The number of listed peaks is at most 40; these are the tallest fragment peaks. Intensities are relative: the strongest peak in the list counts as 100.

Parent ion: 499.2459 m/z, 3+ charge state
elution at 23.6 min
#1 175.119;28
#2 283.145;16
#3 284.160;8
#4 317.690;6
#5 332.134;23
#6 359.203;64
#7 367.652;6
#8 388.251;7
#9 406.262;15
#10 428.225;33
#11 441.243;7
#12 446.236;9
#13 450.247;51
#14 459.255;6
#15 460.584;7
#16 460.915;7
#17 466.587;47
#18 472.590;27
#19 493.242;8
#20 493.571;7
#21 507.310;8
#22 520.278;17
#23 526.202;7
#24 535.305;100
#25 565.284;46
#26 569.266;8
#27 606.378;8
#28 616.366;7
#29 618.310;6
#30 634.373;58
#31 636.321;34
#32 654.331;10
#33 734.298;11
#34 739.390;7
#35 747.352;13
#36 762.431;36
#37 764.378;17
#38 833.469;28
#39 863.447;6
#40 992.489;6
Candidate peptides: {"[+304.2071]-TEVQAHS[+79.9663]PSR": "confident"}
Modified residues: a TMTpro tag on the N-terminus and phosphorylation on S7 | Chemical formula: C53[13C]7H100N17[15N]2O23P | Bonds covered: 8 of 9 | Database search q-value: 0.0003 | Protein: Microtubule-associated protein 2 (MAP2, P11137) | Species: Homo sapiens | Precursor neutral mass: 1494.716 Da
Ions assigned:
175.119 → y1
359.203 → y3
526.202 → y4
332.134 → y5 2+
734.298 → y6
367.652 → y6 2+
406.262 → b1
535.305 → b2
634.373 → b3
762.431 → b4
833.469 → b5
569.266 → b7 2+
428.225 → y4-H3PO4
565.284 → y5-H3PO4
283.145 → y5-H3PO4 2+
636.321 → y6-H3PO4
764.378 → y7-H3PO4
863.447 → y8-H3PO4
992.489 → y9-H3PO4
616.366 → b3-H2O
520.278 → b7-H3PO4 2+
507.310 → a2
606.378 → a3
466.587 → precursor-H3PO4 3+
493.242 → precursor-H2O 3+
493.571 → precursor-NH3 3+

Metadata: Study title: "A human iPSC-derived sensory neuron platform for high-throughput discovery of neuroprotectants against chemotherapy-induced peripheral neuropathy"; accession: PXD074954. The sample was prepared from Homo sapiens. Digestion: trypsin. Instrument: Orbitrap Ascend (fragmentation by HCD).